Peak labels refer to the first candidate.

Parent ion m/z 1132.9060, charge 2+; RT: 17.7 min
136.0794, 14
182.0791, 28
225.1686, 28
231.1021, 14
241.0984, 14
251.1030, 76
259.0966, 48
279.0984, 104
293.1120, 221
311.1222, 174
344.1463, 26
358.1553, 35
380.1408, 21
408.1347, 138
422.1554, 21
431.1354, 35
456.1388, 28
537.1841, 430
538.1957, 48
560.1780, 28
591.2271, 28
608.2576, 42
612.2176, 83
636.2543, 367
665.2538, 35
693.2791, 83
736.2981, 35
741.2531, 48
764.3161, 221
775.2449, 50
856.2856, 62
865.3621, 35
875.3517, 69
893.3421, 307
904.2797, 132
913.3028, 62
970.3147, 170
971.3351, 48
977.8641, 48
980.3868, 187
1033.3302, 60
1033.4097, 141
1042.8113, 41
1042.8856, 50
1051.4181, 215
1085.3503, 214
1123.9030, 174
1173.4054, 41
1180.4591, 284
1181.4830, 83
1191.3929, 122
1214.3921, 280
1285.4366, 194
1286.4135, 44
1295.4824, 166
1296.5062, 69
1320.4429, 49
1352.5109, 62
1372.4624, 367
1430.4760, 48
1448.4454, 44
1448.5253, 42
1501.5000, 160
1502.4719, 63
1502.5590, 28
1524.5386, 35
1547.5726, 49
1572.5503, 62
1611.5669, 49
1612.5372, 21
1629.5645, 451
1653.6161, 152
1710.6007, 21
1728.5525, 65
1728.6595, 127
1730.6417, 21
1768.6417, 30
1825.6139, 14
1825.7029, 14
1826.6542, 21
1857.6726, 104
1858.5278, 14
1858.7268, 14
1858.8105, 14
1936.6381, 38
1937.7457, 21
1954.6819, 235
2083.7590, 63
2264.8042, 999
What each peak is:
mz,ion
182.0791,y1+
311.1222,y2+
612.2176,y5+
741.2531,y6+
856.2856,y7+
913.3028,y8+
970.3147,y9+
1085.3503,y10+
1214.3921,y11+
1285.4366,y12+
1372.4624,y13+
1501.5000,y14+
1572.5503,y15+
1629.5645,y16+
1728.6595,y17+
1857.6726,y18+
279.0984,b2+
408.1347,b3+
537.1841,b4+
636.2543,b5+
693.2791,b6+
764.3161,b7+
893.3421,b8+
980.3868,b9+
1051.4181,b10+
1180.4591,b11+
1295.4824,b12+
1352.5109,b13+
1524.5386,b15+
1653.6161,b16+
1768.6417,b17+
1954.6819,b19+
2083.7590,b20+
293.1120,y2-H2O+
422.1554,y3-H2O+
1611.5669,y16-H2O+
1710.6007,y17-H2O+
875.3517,b8-H2O+
1033.4097,b10-H2O+
251.1030,a2+
380.1408,a3+
608.2576,a5+
1123.9030,p-H2O++
2264.8042,p+
Putative peptide: DYEEVGAESAEDGGDEDGEEY
Confidence: 55%
Could also be: DYEEVGAESAEDGGEDDGEEY (prob. 40%)
Precursor neutral mass: 2263.797 Da

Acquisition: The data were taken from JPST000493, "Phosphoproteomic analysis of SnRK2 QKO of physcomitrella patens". Recorded for this sample: organism: Physcomitrella patens. Enzyme: trypsin. Instrument of acquisition: TripleTOF 5600.